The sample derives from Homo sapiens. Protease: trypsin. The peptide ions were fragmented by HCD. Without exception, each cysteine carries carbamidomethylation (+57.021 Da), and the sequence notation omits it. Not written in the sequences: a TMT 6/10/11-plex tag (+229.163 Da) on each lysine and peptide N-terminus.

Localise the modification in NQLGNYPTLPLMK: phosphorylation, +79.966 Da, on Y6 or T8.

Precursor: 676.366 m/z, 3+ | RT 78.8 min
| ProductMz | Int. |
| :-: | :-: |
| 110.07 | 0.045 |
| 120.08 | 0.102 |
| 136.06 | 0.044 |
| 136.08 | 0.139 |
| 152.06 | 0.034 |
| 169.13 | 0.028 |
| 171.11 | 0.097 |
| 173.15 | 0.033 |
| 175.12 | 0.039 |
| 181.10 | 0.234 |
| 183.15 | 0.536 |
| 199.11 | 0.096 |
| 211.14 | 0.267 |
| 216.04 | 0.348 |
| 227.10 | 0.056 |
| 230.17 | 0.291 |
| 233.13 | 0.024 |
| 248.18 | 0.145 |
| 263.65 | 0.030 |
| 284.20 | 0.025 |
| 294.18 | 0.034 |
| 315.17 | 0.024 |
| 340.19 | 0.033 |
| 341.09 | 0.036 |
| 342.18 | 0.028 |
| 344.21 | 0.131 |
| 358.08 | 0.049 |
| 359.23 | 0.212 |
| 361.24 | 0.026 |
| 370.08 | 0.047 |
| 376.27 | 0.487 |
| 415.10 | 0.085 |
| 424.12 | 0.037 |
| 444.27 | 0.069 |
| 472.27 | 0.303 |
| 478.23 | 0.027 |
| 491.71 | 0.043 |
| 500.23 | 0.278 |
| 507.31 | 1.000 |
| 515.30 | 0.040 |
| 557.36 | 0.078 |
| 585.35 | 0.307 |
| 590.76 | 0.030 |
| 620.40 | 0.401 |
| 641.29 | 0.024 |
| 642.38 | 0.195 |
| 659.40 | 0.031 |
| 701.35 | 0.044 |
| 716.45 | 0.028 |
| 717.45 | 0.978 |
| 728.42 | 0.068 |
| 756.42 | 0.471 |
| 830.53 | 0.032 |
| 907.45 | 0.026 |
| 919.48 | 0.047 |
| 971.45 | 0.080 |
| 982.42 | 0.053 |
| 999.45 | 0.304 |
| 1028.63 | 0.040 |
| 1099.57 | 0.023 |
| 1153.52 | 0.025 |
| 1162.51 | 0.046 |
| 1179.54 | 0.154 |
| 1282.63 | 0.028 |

Y6 accounts for b6 at 999.45 and y7 at 1028.63, which T8 cannot do. Y6 bears the modification, and the peptide is NQLGNY[+79.9663]PTLPLMK.

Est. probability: 0.99
Ion assignments: 507.31 (y2), 717.45 (y4), 183.15 (LP-CO internal), 376.27 (y1), 756.42 (b5), 620.40 (y3), 216.04 (imm(Y(ph))), 585.35 (b3), 999.45 (b6), 472.27 (b2), 230.17 (whole tag), 211.14 (LP internal), 181.10 (PT-H2O internal), 359.23 (y4(2+)), 642.38 (b4), 1179.54 (b8-H2O), 136.08 (imm(Y)), 344.21 (b1), 171.11 (LG internal), 199.11 (PT internal), 415.10 (GNY[+79.9663] internal), 971.45 (a6), 557.36 (a3), 444.27 (a2), 728.42 (a5), 982.42 (b6-NH3), 358.08 (NY[+79.9663] internal), 1028.63 (y7), 341.09 (Y[+79.9663]P internal), 830.53 (y5), 342.18 (PLM internal)